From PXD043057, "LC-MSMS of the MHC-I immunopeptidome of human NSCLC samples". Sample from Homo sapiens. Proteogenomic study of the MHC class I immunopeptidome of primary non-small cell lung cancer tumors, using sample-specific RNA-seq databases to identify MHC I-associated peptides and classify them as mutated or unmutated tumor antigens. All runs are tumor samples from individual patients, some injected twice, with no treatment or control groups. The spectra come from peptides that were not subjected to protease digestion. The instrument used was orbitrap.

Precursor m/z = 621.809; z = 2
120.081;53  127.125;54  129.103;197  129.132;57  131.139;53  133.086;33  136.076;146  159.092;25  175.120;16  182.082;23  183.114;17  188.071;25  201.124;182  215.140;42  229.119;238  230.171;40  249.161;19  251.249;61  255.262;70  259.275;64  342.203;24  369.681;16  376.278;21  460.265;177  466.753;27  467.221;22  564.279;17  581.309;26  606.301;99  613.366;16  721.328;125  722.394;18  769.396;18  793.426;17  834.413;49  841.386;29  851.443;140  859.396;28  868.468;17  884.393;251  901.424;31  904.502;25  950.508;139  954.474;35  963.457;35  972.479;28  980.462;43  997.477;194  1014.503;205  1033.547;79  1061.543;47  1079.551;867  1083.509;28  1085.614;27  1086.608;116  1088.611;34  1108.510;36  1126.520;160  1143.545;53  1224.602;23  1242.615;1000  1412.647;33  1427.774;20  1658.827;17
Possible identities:
1. VEIYDRREY (99%)
Theoretical neutral mass: 1241.6041 Da | Explained intensity: 50% | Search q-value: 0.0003 | Protein: Integrin beta-7 (ITGB7, P26010) | Species: Homo sapiens | Observed mass: 1241.603 Da | Order taken from the database: D5-R6
Peak annotations: y1 182.08; y3 467.22; y5++ 369.68; y6 901.42; y7 1014.50; y8 1143.55; b2 229.12; b3 342.20; b7++ 466.75; b8 1061.54; y4-NH3 606.30; y5-NH3 721.33; y6-NH3 884.39; y7-NH3 997.48; y8-NH3 1126.52; a2 201.12; a8 1033.55; prec 1242.62; imm Y 136.08